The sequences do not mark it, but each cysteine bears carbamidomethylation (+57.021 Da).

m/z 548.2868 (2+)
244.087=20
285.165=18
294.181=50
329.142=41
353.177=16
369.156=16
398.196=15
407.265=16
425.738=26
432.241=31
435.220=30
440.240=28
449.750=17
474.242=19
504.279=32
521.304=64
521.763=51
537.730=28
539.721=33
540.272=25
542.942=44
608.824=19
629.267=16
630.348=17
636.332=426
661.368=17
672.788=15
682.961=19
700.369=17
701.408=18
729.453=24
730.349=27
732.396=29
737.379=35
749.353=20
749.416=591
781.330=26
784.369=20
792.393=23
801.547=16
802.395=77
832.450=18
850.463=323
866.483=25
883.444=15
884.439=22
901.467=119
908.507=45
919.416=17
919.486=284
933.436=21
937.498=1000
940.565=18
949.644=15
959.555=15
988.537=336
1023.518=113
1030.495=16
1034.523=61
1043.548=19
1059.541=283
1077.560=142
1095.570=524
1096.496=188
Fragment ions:
294.181	y2
329.142	b4-H2O
407.265	y3
425.738	y7++
504.279	y4-NH3
521.304	y4
636.332	y5
732.396	y6-NH3
749.416	y6
784.369	b8-H2O
802.395	b8
832.450	y7-H2O
850.463	y7
919.486	y8-H2O
937.498	y8
1095.570	prec
Top hit: ASSTLDNLFK (very high)
Modifications: none
Chemical formula: C48H78N12O17
Monoisotopic mass: 1094.5608 Da
Mass error: -1.6 ppm
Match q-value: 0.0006
Protein match: Protein S100-G (S100g, P97816)
Protein positions: 46-55
Precursor neutral mass: 1094.559 Da
Order taken from the database: A1-S2, F9-K10

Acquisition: Taxon: Mus musculus. The sample: material: kidney. Proteins were cut into peptides with trypsin. Tandem mass spectra were obtained on timsTOF Pro. Peaks come from MaxQuant's processed lists, in which most multiply charged fragments are given as 1+.